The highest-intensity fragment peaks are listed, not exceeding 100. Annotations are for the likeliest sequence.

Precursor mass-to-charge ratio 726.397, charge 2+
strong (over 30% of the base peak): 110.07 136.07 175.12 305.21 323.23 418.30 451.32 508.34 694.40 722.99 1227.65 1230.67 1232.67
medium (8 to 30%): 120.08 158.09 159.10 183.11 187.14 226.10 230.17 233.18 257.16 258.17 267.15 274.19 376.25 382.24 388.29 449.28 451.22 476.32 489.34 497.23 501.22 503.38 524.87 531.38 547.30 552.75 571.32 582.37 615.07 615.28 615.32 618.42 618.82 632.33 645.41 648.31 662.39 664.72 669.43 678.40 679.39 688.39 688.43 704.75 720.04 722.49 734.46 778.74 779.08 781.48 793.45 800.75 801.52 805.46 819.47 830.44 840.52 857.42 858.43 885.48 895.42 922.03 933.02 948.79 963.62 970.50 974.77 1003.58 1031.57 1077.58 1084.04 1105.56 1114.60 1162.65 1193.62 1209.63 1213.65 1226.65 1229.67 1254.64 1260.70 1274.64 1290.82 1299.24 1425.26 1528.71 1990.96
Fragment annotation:
175.12	y1 +R
274.19	y2 +V
418.30	b1 +(tmtpro)-L
531.38	b2 +I
618.42	b3 +S
781.48	b4 +Y
1031.57	b6 +SY
158.09	y1-NH3
257.16	y2-NH3
857.42	y7-CH4SO
970.50	y8-CH4SO
503.38	a2
1003.58	a6
694.40	p-CH4SO²⁺
136.07	Y immonium
305.21	tag ion
Possible identities:
* (tmtpro)-LISYSYM(ox)VR (prob. 90%)
PTMs: a TMTpro tag on the N-terminus and oxidation on M7
Elemental formula: C60[13C]7H107N13[15N]2O18S
Calculated monoisotopic mass: 1450.7815 Da
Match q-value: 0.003
Measured neutral mass: 1450.779 Da
Order not shown by the fragments: S5-Y6

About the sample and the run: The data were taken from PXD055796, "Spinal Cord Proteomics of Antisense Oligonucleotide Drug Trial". The sample was sourced from Homo sapiens. Conditions of this sample: run type: fraction series; material: spinal cord tissue; extract: high-pH reversed-phase peptide fraction; fraction: 24. Digest: trypsin. Measured on Orbitrap Astral (HCD).